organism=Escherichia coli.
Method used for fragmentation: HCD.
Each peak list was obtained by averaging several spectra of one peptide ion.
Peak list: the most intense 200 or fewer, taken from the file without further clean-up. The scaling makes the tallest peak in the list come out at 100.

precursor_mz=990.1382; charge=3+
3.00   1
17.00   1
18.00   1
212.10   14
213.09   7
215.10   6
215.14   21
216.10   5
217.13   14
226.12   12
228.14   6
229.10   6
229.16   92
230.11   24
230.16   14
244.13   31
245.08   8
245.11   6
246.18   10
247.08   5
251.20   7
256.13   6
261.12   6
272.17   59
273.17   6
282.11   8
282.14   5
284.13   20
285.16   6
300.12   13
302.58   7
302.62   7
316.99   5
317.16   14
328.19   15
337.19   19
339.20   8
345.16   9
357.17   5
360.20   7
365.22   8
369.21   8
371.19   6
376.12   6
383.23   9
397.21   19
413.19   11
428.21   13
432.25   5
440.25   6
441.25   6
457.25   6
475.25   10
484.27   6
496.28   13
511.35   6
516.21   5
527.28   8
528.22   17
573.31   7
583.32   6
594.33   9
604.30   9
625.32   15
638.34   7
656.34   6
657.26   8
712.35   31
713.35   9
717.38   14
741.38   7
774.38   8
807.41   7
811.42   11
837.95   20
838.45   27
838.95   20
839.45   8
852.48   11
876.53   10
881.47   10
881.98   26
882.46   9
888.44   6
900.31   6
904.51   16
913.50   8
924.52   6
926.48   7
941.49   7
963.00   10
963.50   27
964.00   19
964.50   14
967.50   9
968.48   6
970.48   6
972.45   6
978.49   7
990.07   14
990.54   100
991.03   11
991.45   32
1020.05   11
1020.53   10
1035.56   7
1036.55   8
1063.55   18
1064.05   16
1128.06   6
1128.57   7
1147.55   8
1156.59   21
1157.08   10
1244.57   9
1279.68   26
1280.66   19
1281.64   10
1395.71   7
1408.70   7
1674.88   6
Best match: E(-18.01)GIMDEGESLYSPAN(+0.98)IMLMHHVTAALR - 90%
Monoisotopic mass: 2967.3929 Da; Bond coverage: 11 of 26; Source protein: Protein translocase subunit SecA (secA, P10408)
Assigned peaks: 282.14 = b3, 413.19 = b4, 528.22 = b5, 657.26 = b6, 838.45 = y15²⁺, 838.95 = y15²⁺ M+1, 839.45 = y15²⁺ M+2, 904.51 = y8, 963.50 = y17²⁺, 964.00 = y17²⁺ M+1, 964.50 = y17²⁺ M+2, 1020.05 = y18²⁺, 1035.56 = y9, 1036.55 = y9 M+1, 1063.55 = y19²⁺, 1064.05 = y19²⁺ M+1, 1156.59 = y21²⁺, 1157.08 = y21²⁺ M+1, 1279.68 = y11